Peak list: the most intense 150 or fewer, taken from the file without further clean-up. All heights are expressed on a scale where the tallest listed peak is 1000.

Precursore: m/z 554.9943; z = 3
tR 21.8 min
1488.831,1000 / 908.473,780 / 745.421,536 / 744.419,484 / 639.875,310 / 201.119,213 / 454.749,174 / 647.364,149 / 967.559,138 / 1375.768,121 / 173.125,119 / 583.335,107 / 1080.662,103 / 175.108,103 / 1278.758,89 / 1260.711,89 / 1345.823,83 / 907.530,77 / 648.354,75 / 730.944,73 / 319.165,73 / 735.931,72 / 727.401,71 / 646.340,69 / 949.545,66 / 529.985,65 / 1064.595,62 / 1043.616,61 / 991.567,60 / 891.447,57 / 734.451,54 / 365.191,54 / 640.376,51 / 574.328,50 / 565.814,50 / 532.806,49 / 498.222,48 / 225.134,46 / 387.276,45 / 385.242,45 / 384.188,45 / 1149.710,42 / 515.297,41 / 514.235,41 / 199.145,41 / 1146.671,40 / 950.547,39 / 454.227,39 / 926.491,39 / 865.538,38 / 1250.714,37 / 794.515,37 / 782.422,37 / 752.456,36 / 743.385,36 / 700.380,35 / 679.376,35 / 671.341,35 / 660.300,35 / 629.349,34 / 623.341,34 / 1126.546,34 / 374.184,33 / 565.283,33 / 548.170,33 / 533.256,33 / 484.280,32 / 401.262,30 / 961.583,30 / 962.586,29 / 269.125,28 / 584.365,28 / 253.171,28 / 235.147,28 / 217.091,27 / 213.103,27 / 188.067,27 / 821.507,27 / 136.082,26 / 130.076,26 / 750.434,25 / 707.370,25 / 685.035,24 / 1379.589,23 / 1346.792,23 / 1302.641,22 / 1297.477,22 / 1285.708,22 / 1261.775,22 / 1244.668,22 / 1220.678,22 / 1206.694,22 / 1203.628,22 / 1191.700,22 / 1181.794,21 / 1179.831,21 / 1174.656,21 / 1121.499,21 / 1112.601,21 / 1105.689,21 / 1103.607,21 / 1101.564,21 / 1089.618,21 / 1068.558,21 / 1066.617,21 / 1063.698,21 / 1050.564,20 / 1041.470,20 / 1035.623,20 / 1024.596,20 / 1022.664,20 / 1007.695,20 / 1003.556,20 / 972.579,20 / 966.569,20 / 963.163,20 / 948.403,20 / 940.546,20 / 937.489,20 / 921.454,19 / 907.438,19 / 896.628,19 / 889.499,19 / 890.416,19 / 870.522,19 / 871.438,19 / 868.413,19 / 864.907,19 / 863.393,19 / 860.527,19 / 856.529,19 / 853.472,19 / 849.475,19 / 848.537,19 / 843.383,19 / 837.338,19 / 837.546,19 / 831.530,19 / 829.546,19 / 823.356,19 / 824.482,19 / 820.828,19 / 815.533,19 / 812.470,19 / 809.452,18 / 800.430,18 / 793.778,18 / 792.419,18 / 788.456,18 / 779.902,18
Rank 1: LRWKPASQPTIPIVG (prob. 99%)
PTMs: none | Chemical formula: C78H127N21O19 | Bond coverage: 9 of 14 | Precursor neutral mass: 1661.961 Da | Order not shown by the fragments: L1-K4, P5-A6, V14-G15
Peak assignments:
175.108,y2
253.171,b2-17
384.188,int PASQ
385.242,y4
484.280,b8^2+
532.806,b9^2+
574.328,b10-18^2+
583.335,b10^2+
584.365,b4
639.875,b11^2+
640.376,b11^2+ isotope
679.376,b12-18^2+
734.451,b6-18
735.931,b13-18^2+
752.456,b6
821.507,b7-18
824.482,y8
949.545,b8-18
950.547,b8-18 isotope
967.559,b8
1064.595,b9
1260.711,b11-18
1278.758,b11
1375.768,b12
1488.831,b13

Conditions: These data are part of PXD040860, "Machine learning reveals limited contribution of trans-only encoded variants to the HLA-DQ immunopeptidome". Species: Homo sapiens. The sample: run type: fraction series; strain: IHW09093; material: HLA-homozygous B lymphoblastoid cells; medium: RPMI with 15% fetal bovine serum and sodium pyruvate; extract: HLA-DQ-bound peptides (SPVL3 antibody affinity eluate); fraction: RP-HPLC fraction 22. The experiment did not involve protease digestion of the sample. Acquired on TripleTOF 5600.